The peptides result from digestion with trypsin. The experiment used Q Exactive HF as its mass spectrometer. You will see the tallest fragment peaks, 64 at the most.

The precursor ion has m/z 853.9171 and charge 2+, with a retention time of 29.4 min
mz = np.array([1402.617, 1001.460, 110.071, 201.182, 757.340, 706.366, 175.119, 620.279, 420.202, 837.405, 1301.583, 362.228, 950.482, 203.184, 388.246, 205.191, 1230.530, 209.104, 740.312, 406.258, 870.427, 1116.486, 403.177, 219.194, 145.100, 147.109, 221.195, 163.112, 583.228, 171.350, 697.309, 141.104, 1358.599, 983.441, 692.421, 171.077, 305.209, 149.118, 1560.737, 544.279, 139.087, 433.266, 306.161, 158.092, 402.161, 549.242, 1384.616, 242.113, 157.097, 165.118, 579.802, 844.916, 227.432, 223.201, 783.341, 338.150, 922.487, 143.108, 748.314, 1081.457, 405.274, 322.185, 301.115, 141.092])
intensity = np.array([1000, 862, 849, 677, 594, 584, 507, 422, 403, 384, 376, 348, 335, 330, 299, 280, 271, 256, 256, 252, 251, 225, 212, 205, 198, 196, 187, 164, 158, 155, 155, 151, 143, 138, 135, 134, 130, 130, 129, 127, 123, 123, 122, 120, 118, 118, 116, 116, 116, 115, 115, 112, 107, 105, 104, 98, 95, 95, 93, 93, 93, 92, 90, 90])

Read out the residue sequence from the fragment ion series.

Precursor record: m/z 853.9171 | charge 2+ | neutral mass 1705.820 Da.

The y ions, taken from the C-terminus, build up from water plus a proton (19.018):
y1 175.119: +156.101 = R
y2 306.161: +131.042 = M
y3 420.202: +114.041 = N
y4 549.242: +129.040 = E
y5 620.279: +71.037 = A
y6 757.340: +137.061 = H
y7 870.427: +113.087 = L/I
y8 1001.460: +131.033 = M
y9 1116.486: +115.026 = D
y10 1230.530: +114.044 = N
y11 1301.583: +71.053 = A
From the last y ion to the whole peptide (MH+): 405.24 = T with the terminal +304.21

b series, reading in from the N-terminus, initial value a proton (1.007):
b1 406.258: +405.251 = T with the terminal +304.21
b? 706.366: +300.108 = a gap that could be H + Y, or N + W
b? 837.405: +131.039 = M
b? 950.482: +113.077 = L/I

With a calculated mass of 1705.818 Da, [iTRAQ8plex]-TANDMIHAENMR is the matched peptide. Note that the steps do not separate L from I.

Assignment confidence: 0.99
Identified fragments: 175.119 y1, 306.161 y2, 420.202 y3, 549.242 y4, 620.279 y5, 757.340 y6, 870.427 y7, 1001.460 y8, 1116.486 y9, 1230.530 y10, 1301.583 y11, 406.258 b1, 706.366 b4, 837.405 b5, 950.482 b6, 544.279 b7^2, 579.802 b8^2, 158.092 y1-NH3, 403.177 y3-NH3, 740.312 y6-NH3, 983.441 y8-H2O, 844.916 precursor-H2O^2, 209.104 int(HA), 301.115 int(AND), 322.185 int(IHA), 110.071 immonium H, 305.209 whole tag